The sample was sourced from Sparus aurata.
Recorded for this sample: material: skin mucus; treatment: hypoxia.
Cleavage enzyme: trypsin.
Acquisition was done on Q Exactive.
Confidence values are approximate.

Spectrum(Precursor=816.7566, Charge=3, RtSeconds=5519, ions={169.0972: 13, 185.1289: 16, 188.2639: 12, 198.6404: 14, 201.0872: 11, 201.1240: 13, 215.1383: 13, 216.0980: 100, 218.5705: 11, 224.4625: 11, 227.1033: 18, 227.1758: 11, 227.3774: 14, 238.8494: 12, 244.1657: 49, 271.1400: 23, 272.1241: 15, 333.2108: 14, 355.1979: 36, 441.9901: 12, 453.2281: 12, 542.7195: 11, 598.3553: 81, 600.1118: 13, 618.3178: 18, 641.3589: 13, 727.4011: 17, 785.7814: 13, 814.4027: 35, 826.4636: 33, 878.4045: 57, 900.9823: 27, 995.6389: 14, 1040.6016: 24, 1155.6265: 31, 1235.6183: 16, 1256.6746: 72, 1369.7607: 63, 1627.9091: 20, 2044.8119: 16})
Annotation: 201.12 (internal-SI); 215.14 (internal-IT); 216.10 (b3); 227.10 (internal-EP); 227.18 (internal-II); 244.17 (y2); 355.20 (y6-H2O++); 598.36 (y5); 727.40 (y6); 826.46 (y7); 900.98 (y17++); 1040.60 (y9); 1155.63 (y10); 1256.67 (y11); 1369.76 (y12)
Best match: SAGMTSISSGSIITDTIVEPEKPK [0.90]
Precursor error: +0.6 ppm; Intensity explained: 59%; Cleavages seen: 10 of 23; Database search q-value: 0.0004; Protein: Coatomer subunit delta (ARCN1, A0A671UKN7); Residues: 200-223; Measured neutral mass: 2447.248 Da